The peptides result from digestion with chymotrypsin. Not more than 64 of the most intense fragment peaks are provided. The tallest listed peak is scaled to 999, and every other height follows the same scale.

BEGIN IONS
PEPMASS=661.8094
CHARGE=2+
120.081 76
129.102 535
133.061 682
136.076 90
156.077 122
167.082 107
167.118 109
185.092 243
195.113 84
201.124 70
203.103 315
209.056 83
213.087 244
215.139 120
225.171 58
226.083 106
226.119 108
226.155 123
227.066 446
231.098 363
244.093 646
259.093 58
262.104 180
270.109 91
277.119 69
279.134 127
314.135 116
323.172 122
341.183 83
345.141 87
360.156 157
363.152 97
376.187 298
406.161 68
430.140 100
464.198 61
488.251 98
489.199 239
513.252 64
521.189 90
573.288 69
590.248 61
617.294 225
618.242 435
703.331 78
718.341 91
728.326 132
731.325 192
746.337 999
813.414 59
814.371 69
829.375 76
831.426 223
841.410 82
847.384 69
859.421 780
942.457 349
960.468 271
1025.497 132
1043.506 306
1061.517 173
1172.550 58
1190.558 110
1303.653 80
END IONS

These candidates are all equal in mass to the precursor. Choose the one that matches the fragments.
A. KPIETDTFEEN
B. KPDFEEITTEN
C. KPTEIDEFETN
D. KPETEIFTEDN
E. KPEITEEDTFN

B - KPDFEEITTEN. How many b and y ions match? 5 for A, 13 for B, 6 for C, 3 for D and 5 for E.

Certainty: confident
Interpreted peaks:
746.337 → b6
859.421 → b7
133.061 → y1
244.093 → y2-H2O
618.242 → PDFEE internal
231.098 → TE internal
942.457 → b8-H2O
203.103 → TT internal
1043.506 → b9-H2O
960.468 → b8
213.087 → PD internal
185.092 → PD-CO internal
489.199 → PDFE internal
617.294 → b5
831.426 → a7
731.325 → PDFEEI internal
262.104 → y2
1061.517 → b9
360.156 → PDF internal
728.326 → b6-H2O
226.155 → b2
323.172 → b3-H2O
215.139 → IT internal
1190.558 → b10
488.251 → b4
363.152 → y3
718.341 → a6
521.189 → DFEE internal
345.141 → y3-H2O
341.183 → b3
841.410 → b7-H2O
120.081 → immonium F
277.119 → FE internal
406.161 → FEE internal
464.198 → y4
1172.550 → b10-H2O
259.093 → EE internal